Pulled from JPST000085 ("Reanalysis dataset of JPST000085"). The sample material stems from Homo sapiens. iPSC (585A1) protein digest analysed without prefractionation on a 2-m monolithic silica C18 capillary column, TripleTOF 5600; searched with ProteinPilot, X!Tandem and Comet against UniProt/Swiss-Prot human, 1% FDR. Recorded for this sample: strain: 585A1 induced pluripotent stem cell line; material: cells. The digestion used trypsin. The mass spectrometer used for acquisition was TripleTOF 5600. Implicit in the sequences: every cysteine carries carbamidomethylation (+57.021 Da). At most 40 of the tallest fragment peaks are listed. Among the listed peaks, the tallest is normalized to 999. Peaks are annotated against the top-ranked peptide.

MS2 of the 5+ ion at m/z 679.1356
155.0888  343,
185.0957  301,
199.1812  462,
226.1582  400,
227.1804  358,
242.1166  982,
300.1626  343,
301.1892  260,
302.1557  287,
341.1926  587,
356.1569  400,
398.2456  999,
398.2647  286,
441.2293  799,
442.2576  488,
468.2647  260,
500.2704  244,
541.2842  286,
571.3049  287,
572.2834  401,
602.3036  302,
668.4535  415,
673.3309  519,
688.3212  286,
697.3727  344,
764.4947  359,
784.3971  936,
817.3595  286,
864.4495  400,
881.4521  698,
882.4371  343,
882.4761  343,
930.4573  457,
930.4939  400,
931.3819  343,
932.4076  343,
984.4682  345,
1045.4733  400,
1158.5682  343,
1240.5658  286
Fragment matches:
m/z 301.1892: y3 +GPK
m/z 398.2456: y4 +P
m/z 697.3727: y8
m/z 784.3971: y9 +S
m/z 881.4521: y10 +P
m/z 441.2293: y10++
m/z 185.0957: b2 +(ac)-AA
m/z 242.1166: b3 +G
m/z 226.1582: y2-H2O
m/z 356.1569: int. PSGN
Best candidate: (ac)-AAGVEAAAEVAATEIKMEEESGAPGVPSGNGAPGPK
Confidence: 60%
Also possible: nothing close
Neutral mass: 3390.642 Da